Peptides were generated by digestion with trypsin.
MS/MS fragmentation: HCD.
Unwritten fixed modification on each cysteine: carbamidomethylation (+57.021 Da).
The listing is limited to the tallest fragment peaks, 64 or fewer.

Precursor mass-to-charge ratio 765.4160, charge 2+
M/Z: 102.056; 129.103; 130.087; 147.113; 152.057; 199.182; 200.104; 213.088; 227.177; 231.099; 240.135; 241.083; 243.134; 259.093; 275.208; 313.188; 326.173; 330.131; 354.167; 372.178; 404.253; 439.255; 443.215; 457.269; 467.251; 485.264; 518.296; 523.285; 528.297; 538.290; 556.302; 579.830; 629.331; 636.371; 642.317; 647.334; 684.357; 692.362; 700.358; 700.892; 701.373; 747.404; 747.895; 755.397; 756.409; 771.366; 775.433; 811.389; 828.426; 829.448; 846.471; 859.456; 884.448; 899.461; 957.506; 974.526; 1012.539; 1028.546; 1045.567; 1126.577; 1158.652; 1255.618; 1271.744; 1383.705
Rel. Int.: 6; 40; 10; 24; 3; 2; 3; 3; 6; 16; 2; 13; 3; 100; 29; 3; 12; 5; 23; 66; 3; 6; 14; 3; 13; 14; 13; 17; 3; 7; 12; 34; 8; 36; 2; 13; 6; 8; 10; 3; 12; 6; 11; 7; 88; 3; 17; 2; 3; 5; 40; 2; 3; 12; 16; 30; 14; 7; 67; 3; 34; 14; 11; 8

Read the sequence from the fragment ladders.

The neutral mass is 1528.817 Da for the 2+ precursor at m/z 765.4160.

Start at 19.018 (water plus a proton) and follow the y series from the C-terminus:
y1 147.113: +128.095 = K
y2 275.208: +128.095 = K
y3 404.253: +129.045 = E
y4 518.296: +114.043 = N
y5 647.334: +129.038 = E
y6 775.433: +128.099 = K
y7 846.471: +71.038 = A
y8 974.526: +128.055 = Q
y9 1045.567: +71.041 = A
y10 1158.652: +113.085 = L/I
y11 1271.744: +113.092 = L/I
Difference between MH+ and the last y ion: 258.08 = possibly E + E

In the b series, reading runs from the N-terminus and begins at a proton (1.007):
b2 259.093: +258.086 = possibly E + E
b3 372.178: +113.085 = L/I
b4 485.264: +113.086 = L/I
b5 556.302: +71.038 = A
b6 684.357: +128.055 = Q
b7 755.397: +71.040 = A
b9 1012.539: +257.142 = a gap, perhaps E + K, or R + T
b10 1126.577: +114.038 = N
b11 1255.618: +129.041 = E
b12 1383.705: +128.087 = K
From the end of the b ladder to the whole peptide (MH+, less water): 128.11 = K

These singly charged ions give only part of the sequence: (258.086 Da)LLAQAKENEKK. Each L may be isoleucine.

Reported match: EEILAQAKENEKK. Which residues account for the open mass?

- EE: calculated 258.085, observed 258.086
Whole peptide: calculated 1528.810 Da, measured 1528.817.

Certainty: 99%
Matched peaks: [(102.056, "a1"), (129.103, "y1-H2O"), (130.087, "y1-NH3"), (147.113, "y1"), (199.182, "int. IL-CO"), (200.104, "int. AQ"), (227.177, "int. IL"), (231.099, "a2"), (241.083, "b2-H2O"), (243.134, "int. EI"), (259.093, "b2"), (275.208, "y2"), (313.188, "int. LAQ"), (354.167, "b3-H2O"), (372.178, "b3"), (404.253, "y3"), (457.269, "a4"), (467.251, "b4-H2O"), (485.264, "b4"), (518.296, "y4"), (523.285, "y9++"), (538.290, "b5-H2O"), (556.302, "b5"), (579.830, "y10++"), (629.331, "y5-H2O"), (636.371, "y11++"), (647.334, "y5"), (684.357, "b6"), (692.362, "b12++"), (700.892, "y12++"), (755.397, "b7"), (756.409, "prec-H2O++"), (775.433, "y6"), (829.448, "y7-NH3"), (846.471, "y7"), (957.506, "y8-NH3"), (974.526, "y8"), (1012.539, "b9"), (1028.546, "y9-NH3"), (1045.567, "y9"), (1126.577, "b10"), (1158.652, "y10"), (1255.618, "b11"), (1271.744, "y11"), (1383.705, "b12")]